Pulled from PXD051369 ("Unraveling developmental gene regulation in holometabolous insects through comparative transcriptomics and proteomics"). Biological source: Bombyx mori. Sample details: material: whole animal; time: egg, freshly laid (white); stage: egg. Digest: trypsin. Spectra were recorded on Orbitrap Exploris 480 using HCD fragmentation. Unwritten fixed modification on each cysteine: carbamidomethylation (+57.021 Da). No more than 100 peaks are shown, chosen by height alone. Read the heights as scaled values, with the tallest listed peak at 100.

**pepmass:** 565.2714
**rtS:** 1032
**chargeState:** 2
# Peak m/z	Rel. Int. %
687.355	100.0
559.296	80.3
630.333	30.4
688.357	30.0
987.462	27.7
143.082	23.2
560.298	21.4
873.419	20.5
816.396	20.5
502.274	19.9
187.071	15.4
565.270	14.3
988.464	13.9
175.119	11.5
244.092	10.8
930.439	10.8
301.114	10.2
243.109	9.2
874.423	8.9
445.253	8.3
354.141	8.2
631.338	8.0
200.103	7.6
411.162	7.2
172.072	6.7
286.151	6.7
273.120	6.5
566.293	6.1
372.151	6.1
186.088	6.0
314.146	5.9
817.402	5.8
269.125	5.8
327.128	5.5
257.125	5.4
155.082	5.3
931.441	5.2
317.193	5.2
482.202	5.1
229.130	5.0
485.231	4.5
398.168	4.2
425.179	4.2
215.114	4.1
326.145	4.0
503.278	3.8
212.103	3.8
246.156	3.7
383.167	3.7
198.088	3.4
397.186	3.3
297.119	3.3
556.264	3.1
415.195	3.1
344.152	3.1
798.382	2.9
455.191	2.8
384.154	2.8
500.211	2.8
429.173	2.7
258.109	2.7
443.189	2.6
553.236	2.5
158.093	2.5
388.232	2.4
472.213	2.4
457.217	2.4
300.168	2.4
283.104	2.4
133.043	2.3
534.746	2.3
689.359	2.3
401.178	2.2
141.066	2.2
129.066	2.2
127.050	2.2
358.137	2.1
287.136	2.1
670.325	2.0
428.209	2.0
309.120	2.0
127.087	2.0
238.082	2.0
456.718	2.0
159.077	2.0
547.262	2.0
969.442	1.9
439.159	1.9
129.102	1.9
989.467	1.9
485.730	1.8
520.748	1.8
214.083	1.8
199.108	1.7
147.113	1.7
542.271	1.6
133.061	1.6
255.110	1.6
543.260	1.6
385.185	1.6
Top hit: AAGGGEGAGGGAAAR
Confidence: near certain, 99%
Other contenders: none in contention
PTMs: none
Molecular formula: C43H72N18O18
Theoretical neutral mass: 1128.5272 Da
Mass error: +0.9 ppm
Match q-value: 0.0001
Source protein: Tetratricopeptide SHNi-TPR domain-containing protein (A0A8R2ALJ9)
Species: Bombyx mori
Precursor neutral mass: 1128.528 Da
Order not shown by the fragments: none
Peak annotations: 175.119 y(1) | 246.156 y(2) | 317.193 y(3) | 388.232 y(4) | 445.253 y(5) | 502.274 y(6) | 559.296 y(7) | 630.333 y(8) | 687.355 y(9) | 816.396 y(10) | 873.419 y(11) | 930.439 y(12) | 987.462 y(13) | 143.082 b(2) | 200.103 b(3) | 257.125 b(4) | 314.146 b(5) | 443.189 b(6) | 500.211 b(7) | 158.093 y(1)-NH3 | 229.130 y(2)-NH3 | 300.168 y(3)-NH3 | 542.271 y(7)-NH3 | 670.325 y(9)-NH3 | 798.382 y(10)-H2O | 428.209 y(11)-H2O++ | 456.718 y(12)-H2O++ | 485.231 y(13)-H2O++ | 520.748 y(14)-H2O++ | 425.179 b(6)-H2O | 482.202 b(7)-H2O | 553.236 b(8)-H2O | 286.151 a(5) | 415.195 a(6) | 472.213 a(7) | 556.264 precursor-H2O++ | 565.270 precursor++ | 129.066 int AG | 159.077 int GE-CO | 172.072 int GGG | 186.088 int AGG | 187.071 int GE | 243.109 int AGGG | 244.092 int GGE | 258.109 int EGA | 301.114 int GGGE | 485.730 y(13)-H2O++ isotope | 503.278 y(6) isotope | 560.298 y(7) isotope | 631.338 y(8) isotope | 688.357 y(9) isotope | 689.359 y(9) 2nd isotope | 817.402 y(10) isotope | 874.423 y(11) isotope | 931.441 y(12) isotope | 988.464 y(13) isotope | 989.467 y(13) 2nd isotope